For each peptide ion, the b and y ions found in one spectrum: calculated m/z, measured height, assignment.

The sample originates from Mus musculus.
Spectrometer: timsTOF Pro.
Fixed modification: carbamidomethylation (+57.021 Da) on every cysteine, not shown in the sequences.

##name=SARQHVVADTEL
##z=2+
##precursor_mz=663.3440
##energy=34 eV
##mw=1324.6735
|Peak m/z|Int.|assignment|
|:---|:---|:---|
|315.18|408|b3|
|362.19|690|y3|
|443.24|299|b4|
|477.22|173|y4|
|548.26|248|y5|
|580.30|812|b5|
|647.32|462|y6|
|679.36|999|b6|
|746.39|136|y7|
|778.43|459|b7|
|849.47|258|b8|
|883.45|116|y8|
|964.50|326|b9|
|1011.51|170|y9|
|1065.54|241|b10|
$$$$

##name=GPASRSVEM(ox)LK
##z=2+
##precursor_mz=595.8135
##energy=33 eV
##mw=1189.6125
|Peak m/z|Int.|assignment|
|:---|:---|:---|
|407.23|935|y3|
|469.25|693|b5|
|536.27|999|y4|
|556.28|693|b6|
|655.35|822|b7|
|722.38|790|y6|
|784.39|532|b8|
|931.43|902|b9|
|965.51|451|y8|
|1036.55|564|y9|
|1044.51|758|b10|
$$$$

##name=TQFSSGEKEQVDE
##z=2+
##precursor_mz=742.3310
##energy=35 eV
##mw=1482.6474
|Peak m/z|Int.|assignment|
|:---|:---|:---|
|362.16|119|y3|
|377.18|847|b3|
|464.21|597|b4|
|490.21|999|y4|
|551.25|109|b5|
|619.26|771|y5|
|737.31|467|b7|
|747.35|565|y6|
|865.41|141|b8|
|933.42|782|y8|
|994.45|554|b9|
|1020.45|662|y9|
$$$$

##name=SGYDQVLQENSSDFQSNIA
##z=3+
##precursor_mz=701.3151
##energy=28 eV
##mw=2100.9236
|Peak m/z|Int.|assignment|
|:---|:---|:---|
|317.18|863|y3|
|423.15|726|b4|
|532.27|760|y5|
|551.21|999|b5|
|650.28|522|b6|
|679.34|590|y6|
|763.36|692|b7|
|891.42|931|b8|
|1020.46|238|b9|
$$$$

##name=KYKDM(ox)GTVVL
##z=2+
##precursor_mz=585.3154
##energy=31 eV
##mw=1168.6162
|Peak m/z|Int.|assignment|
|:---|:---|:---|
|535.29|598|b4|
|635.34|587|y6|
|682.32|711|b5|
|739.34|113|b6|
|840.39|505|b7|
|878.47|412|y8|
|939.46|999|b8|
|1038.53|515|b9|
|1041.53|433|y9|
$$$$

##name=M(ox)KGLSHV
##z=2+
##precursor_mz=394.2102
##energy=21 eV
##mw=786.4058
|Peak m/z|Int.|assignment|
|:---|:---|:---|
|333.16|827|b3|
|342.18|643|y3|
|446.24|253|b4|
|455.26|700|y4|
|512.28|999|y5|
|533.28|459|b5|
|640.38|562|y6|
|670.33|528|b6|
$$$$

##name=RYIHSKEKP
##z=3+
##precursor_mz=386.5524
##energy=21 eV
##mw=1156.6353
|Peak m/z|Int.|assignment|
|:---|:---|:---|
|320.17|334|b2|
|329.18|342|b5^2+|
|363.20|345|y6^2+|
|373.21|149|y3|
|393.22|412|b6^2+|
|419.74|230|y7^2+|
|433.26|999|b3|
|457.75|915|b7^2+|
|501.27|227|y8^2+|
|501.30|253|y4|
|521.79|965|b8^2+|
|570.31|556|b4|
|588.34|401|y5|
|657.35|396|b5|
|725.39|258|y6|
|785.44|351|b6|
|914.48|435|b7|
|1001.54|126|y8|
$$$$

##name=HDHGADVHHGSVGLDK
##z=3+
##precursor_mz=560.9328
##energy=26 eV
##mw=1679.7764
|Peak m/z|Int.|assignment|
|:---|:---|:---|
|406.72|403|y8^2+|
|435.19|831|b8^2+|
|475.25|433|y9^2+|
|503.72|433|b9^2+|
|524.78|897|y10^2+|
|531.31|415|y5|
|582.29|421|y11^2+|
|618.35|301|y6|
|625.28|253|b12^2+|
|633.24|343|b6|
|653.79|403|b13^2+|
|675.37|445|y7|
|710.33|541|b14^2+|
|714.85|656|y14^2+|
|732.31|271|b7|
|767.84|337|b15^2+|
|772.37|999|y15^2+|
|812.43|241|y8|
|869.36|331|b8|
$$$$

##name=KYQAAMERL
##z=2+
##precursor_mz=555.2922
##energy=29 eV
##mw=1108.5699
|Peak m/z|Int.|assignment|
|:---|:---|:---|
|417.25|586|y3|
|420.22|640|b3|
|491.26|423|b4|
|548.29|445|y4|
|619.32|358|y5|
|690.36|771|y6|
|818.42|999|y7|
|822.38|304|b7|
|981.48|554|y8|
$$$$

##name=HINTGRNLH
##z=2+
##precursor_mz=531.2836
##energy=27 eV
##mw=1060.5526
|Peak m/z|Int.|assignment|
|:---|:---|:---|
|466.24|715|b4|
|523.26|834|b5|
|539.30|467|y4|
|596.33|422|y5|
|679.36|522|b6|
|697.37|358|y6|
|793.41|321|b7|
|811.42|999|y7|
|906.49|302|b8|
|924.50|458|y8|
$$$$